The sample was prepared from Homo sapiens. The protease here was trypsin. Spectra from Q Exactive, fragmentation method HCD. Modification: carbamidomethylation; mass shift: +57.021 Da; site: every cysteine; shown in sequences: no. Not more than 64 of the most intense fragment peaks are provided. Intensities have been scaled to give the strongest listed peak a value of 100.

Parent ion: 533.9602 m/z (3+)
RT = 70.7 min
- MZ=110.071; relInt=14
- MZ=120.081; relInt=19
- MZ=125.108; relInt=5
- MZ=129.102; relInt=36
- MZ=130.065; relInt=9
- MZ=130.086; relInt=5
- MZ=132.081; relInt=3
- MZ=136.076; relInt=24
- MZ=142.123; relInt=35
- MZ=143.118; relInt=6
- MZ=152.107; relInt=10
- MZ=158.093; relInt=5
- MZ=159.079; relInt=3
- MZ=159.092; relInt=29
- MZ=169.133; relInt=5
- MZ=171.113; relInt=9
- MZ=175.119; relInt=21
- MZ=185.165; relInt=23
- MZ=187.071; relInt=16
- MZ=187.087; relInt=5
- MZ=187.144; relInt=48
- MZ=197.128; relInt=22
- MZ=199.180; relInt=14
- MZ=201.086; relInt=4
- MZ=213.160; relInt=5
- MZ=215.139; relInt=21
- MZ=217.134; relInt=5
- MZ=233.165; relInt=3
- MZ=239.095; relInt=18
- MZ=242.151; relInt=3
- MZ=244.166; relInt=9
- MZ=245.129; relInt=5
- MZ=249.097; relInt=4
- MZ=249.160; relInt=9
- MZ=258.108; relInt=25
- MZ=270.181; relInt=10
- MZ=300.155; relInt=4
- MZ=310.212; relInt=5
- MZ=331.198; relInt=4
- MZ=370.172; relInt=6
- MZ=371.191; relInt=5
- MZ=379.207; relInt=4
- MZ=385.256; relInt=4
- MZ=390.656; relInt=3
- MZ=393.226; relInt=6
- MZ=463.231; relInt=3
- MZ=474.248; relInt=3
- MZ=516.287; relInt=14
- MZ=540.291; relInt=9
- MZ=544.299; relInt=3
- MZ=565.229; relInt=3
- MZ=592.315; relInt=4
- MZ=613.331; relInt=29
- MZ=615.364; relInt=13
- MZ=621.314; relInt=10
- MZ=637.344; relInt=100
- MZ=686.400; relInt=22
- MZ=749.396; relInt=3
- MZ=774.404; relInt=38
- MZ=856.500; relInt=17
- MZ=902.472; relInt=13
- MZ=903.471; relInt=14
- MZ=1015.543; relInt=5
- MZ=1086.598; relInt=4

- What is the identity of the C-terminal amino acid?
  Arginine (R)

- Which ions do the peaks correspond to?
  y1 = 175.119, y3 = 393.226, y4 = 540.291, y5 = 637.344, y6 = 774.404, y7 = 902.472, y8 = 1015.543, y9 = 1086.598, b2 = 215.139, y1-NH3 = 158.093, b2-H2O = 197.128, b3-H2O = 310.212, a2 = 187.144, internal GEA = 258.108, internal LGE = 300.155, internal LGEA = 371.191, internal LQH = 379.207, internal PFFA = 463.231, immonium H = 110.071, immonium F = 120.081, y7 isotope = 903.471

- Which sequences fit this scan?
  LTLGEALQHPFFAR
Chance of being right: 99%
Could also be: none close

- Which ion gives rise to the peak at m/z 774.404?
  m/z 774.404 represents y6, namely the last 6 residues (HPFFAR), charge 1+.